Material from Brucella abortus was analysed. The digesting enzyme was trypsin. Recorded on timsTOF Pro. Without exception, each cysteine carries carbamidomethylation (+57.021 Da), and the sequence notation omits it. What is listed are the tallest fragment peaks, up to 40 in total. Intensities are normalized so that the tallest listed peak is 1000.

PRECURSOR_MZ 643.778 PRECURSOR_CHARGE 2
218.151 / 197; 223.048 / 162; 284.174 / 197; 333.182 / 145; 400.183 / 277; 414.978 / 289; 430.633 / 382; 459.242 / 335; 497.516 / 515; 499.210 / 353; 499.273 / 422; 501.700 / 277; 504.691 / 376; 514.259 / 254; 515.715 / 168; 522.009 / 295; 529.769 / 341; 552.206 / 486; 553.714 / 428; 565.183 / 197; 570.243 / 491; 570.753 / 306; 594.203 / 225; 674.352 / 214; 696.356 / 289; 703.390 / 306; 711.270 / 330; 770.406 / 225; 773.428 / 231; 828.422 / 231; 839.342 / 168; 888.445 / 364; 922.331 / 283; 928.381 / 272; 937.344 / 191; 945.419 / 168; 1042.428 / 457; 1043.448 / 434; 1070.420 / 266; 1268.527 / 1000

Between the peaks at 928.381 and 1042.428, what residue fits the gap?
A difference of 114.047 is observed; it matches asparagine (N), residue mass 114.043.

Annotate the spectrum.
218.151 -> y2 | 333.182 -> y3 | 570.243 -> y10^2 | 839.342 -> b7 | 928.381 -> y8 | 937.344 -> b8-17 | 1042.428 -> y9

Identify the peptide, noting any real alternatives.
FPNSEYTDDAK, firm

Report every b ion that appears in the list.
b7.

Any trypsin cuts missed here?
Missed sites: 0.